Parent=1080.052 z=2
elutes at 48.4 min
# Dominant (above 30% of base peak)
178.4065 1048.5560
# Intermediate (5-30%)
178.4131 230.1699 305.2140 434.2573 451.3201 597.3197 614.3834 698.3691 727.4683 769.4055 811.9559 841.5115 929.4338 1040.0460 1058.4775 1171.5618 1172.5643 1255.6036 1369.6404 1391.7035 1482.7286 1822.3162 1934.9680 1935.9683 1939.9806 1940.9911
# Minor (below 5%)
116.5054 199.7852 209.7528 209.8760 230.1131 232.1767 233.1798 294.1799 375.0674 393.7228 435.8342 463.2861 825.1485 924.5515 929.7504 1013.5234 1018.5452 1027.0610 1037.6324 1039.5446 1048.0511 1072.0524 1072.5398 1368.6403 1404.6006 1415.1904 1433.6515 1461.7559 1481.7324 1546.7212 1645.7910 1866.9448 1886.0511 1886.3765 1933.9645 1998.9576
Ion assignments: 614.3834 y2, 451.3201 y1, 1058.4775 b6, 434.2573 b1, 1172.5643 b7 isotope, 769.4055 b4, 1171.5618 b7, 305.2140 cleaved tag, 841.5115 y4, 929.4338 b5, 597.3197 b2, 1369.6404 b9-64 isotope, 727.4683 y3, 698.3691 b3, 924.5515 y5-64, 1048.0511 prec-64^2+, 1368.6403 b9-64, 1037.6324 y6-64, 1481.7324 b10-64
Plausible peptides:
- (+304.21)-EYTAC(+57.02)ELM(+15.99)NIYK(+304.21) (high, 99%)
PTMs: a TMTpro tag on the N-terminus, carbamidomethylation on C5, oxidation on M8 and a TMTpro tag on K12
Monoisotopic mass: 2158.0936 Da
Intensity explained: 30%
Source protein: Phenylalanine--tRNA ligase beta subunit (FARSB, Q9NSD9)
Position in protein: 191-202
Organism: Homo sapiens
Observed mass: 2158.089 Da
Residues the ladder does not order: none

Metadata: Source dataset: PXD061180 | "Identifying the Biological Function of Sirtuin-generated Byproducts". The sample material stems from Homo sapiens. Sample details: strain: HCT116; material: cell lysate; extract: soluble fraction after 48-58 °C heat gradient; multiplexed treatments: water control, O-acetyl-ADP-ribose, ADP-ribose, nicotinamide, NAD, AMP (1 mM each). The sample was digested using trypsin. These are HCD spectra acquired on Orbitrap Fusion Lumos.